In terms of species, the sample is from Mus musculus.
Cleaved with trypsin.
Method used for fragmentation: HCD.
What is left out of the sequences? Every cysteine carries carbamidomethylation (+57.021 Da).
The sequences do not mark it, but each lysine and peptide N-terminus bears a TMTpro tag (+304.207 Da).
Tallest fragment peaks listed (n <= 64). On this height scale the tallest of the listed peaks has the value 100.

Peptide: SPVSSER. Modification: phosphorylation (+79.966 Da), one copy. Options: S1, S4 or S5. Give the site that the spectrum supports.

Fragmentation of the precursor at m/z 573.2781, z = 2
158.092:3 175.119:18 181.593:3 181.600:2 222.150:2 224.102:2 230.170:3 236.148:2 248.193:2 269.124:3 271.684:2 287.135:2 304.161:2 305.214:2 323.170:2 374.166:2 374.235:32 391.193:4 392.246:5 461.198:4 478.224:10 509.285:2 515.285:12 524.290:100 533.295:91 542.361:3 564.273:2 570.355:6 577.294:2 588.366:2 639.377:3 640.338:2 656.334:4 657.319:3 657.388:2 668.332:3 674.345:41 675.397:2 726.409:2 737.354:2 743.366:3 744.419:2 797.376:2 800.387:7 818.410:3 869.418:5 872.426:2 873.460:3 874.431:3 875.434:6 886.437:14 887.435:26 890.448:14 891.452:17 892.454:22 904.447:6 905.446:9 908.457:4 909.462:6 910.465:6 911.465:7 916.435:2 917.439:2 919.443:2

S1 is the site: S[Phospho]PVSSER. The modification must be on S1, not on S4, to fit y(4) at 478.224, b(3) at 668.332 and y(6) at 674.345. For y(3) at 391.193, y(4) at 478.224 and y(6) at 674.345, S1 gives a match and placement on S5 gives none.

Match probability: 99%
Marked peaks: 175.119 y(1); 304.161 y(2); 391.193 y(3); 478.224 y(4); 577.294 y(5); 674.345 y(6); 668.332 b(3); 158.092 y(1)-NH3; 287.135 y(2)-NH3; 374.166 y(3)-NH3; 461.198 y(4)-NH3; 656.334 y(6)-H2O; 657.319 y(6)-NH3; 570.355 b(3)-H3PO4; 657.388 b(4)-H3PO4; 737.354 b(4)-H2O; 744.419 b(5)-H3PO4; 873.460 b(6)-H3PO4; 640.338 a(3); 524.290 precursor-H3PO4++; 564.273 precursor-H2O++; 305.214 tag ion